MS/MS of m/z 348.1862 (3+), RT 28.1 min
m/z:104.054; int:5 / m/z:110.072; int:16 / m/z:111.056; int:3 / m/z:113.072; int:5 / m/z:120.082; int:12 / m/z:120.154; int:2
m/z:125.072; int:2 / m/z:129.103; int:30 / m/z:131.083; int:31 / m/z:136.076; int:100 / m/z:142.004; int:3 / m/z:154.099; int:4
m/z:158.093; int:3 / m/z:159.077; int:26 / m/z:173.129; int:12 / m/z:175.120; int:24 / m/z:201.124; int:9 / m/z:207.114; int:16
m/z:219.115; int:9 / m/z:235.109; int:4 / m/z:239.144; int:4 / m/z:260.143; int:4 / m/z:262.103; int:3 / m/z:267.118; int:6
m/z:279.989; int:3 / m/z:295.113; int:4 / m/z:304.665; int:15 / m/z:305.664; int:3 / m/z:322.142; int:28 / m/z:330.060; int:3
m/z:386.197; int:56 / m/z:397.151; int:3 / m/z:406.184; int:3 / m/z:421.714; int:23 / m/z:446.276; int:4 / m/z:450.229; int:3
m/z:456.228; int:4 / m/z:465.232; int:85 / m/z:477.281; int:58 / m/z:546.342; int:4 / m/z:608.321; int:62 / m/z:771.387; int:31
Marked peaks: 175.120: y1, 477.281: y4, 239.144: y4++, 608.321: y5, 304.665: y5++, 771.387: y6, 386.197: y6++, 421.714: y7++, 465.232: y8++, 201.124: b2, 158.093: y1-NH3, 456.228: y8-H2O++, 173.129: a2, 131.083: SA-CO internal, 159.077: SA internal, 207.114: AY-CO internal, 235.109: AY internal, 260.143: MK internal, 267.118: YM-CO internal, 295.113: YM internal, 322.142: SAY internal, 104.054: imm M, 136.076: imm Y
Proposed peptide: ISAYMKSSR, 0.99
Formula: C44H75N13O14S | Monoisotopic mass: 1041.5277 Da | Matched intensity: 84% | Precursor neutral mass: 1041.537 Da

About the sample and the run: The sample analysed here came from Homo sapiens. Experimental condition: method: Q Exactive, LC-MS/MS. Peptides were generated by digestion with trypsin. Peptides were fragmented with HCD.